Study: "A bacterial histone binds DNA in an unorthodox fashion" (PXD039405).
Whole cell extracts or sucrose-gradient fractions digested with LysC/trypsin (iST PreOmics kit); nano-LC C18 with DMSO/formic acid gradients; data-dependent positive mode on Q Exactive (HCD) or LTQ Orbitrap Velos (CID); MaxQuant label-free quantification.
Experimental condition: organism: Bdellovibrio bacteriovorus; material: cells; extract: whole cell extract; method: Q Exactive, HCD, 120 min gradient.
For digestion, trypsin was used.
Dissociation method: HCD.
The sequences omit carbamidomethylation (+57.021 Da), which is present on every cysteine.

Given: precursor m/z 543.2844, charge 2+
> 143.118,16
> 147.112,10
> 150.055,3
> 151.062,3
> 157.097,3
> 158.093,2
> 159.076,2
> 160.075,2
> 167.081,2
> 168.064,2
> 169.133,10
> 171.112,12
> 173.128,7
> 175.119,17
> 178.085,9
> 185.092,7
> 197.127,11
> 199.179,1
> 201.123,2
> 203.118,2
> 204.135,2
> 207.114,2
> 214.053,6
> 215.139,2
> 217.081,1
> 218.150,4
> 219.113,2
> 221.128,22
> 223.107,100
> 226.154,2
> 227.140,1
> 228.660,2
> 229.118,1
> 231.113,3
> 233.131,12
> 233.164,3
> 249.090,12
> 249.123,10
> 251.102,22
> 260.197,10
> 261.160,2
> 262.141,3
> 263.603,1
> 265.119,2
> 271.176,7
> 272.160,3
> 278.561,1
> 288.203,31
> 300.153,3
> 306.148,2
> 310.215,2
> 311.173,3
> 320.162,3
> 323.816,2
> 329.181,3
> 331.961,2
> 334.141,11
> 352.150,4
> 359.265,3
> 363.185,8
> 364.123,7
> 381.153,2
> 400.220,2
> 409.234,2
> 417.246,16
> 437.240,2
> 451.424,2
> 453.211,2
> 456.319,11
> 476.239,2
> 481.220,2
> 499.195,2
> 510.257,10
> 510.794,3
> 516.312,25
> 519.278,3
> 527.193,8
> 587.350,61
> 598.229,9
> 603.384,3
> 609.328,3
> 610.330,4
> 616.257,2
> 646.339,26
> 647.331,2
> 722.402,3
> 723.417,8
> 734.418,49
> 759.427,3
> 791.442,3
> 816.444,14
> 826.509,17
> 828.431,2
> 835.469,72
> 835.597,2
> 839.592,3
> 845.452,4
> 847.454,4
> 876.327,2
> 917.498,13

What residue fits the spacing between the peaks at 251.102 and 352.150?
The difference is 101.048, which corresponds to threonine (T), residue mass 101.048.

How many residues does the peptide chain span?
9 amino acid residues.

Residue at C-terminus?
That is arginine (R).

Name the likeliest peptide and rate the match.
{"SYTFAVEIR": "99%"}

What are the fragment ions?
[(175.119, "y1"), (288.203, "y2"), (417.246, "y3"), (516.312, "y4"), (587.350, "y5"), (734.418, "y6"), (835.469, "y7"), (251.102, "b2"), (352.150, "b3"), (158.093, "y1-NH3"), (271.176, "y2-NH3"), (400.220, "y3-NH3"), (409.234, "y7-H2O 2+"), (334.141, "b3-H2O"), (223.107, "a2"), (143.118, "internal AV-CO"), (171.112, "internal AV"), (201.123, "internal VE-CO"), (219.113, "internal FA"), (221.128, "internal TF-CO"), (229.118, "internal VE"), (231.113, "internal TF-H2O"), (249.123, "internal TF"), (265.119, "internal YT"), (300.153, "internal AVE"), (320.162, "internal TFA")]
Probably co-isolated: QDHYAYDEFPVLK [z=3] - y1 147.112, y2 260.197, y3 359.265, b3 381.153, y4 456.319, y5 603.384, y7 847.454